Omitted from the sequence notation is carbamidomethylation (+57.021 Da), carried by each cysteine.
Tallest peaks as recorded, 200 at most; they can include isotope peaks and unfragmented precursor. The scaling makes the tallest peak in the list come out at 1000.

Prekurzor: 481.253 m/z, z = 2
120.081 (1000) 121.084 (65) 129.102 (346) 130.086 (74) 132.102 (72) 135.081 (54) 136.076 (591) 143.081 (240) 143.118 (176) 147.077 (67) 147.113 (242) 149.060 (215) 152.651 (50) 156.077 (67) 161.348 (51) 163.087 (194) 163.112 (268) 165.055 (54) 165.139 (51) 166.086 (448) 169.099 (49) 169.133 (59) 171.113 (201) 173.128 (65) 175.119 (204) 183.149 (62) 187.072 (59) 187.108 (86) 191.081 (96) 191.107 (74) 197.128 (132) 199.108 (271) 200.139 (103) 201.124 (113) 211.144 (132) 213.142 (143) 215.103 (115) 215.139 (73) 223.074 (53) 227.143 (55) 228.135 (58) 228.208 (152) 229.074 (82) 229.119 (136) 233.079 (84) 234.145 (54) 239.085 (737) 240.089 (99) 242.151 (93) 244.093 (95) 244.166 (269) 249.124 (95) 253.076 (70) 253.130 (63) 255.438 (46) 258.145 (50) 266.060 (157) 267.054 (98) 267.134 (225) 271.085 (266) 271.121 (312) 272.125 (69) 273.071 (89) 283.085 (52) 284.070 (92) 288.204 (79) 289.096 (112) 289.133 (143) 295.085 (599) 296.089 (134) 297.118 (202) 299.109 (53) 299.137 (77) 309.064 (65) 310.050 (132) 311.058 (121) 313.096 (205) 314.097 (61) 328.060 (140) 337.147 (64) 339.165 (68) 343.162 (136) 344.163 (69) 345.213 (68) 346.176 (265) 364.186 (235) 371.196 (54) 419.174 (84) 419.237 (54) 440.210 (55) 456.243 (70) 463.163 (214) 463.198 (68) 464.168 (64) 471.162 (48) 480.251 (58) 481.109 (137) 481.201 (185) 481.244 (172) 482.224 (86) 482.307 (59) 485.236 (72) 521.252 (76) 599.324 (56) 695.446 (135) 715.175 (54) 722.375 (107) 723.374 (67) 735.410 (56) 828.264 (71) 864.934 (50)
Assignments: 120.08: Imm-F; 121.08: Imm-F iso1; 143.08: b2+; 166.09: y1+; 242.15: b3+; 249.12: y2-H2O+; 267.13: y2+; 346.18: y3-H2O+; 364.19: y3+; 371.20: b4+; 485.24: b5+
Match: AAVENLPTF (very high, 99%)
PTMs: none
Formula: C44H68N10O14
Calculated monoisotopic mass: 960.4916 Da
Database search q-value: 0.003
Order taken from the database: none

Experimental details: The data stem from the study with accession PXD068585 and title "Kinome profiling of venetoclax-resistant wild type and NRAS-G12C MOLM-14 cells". The sample derives from Homo sapiens. Sample details: strain: MOLM-14; material: cells; genotype: NRAS G12C; extract: multiplexed kinase inhibitor bead enrichment. Protease: trypsin. Spectra were acquired by HCD fragmentation; the instrument was Q Exactive HF.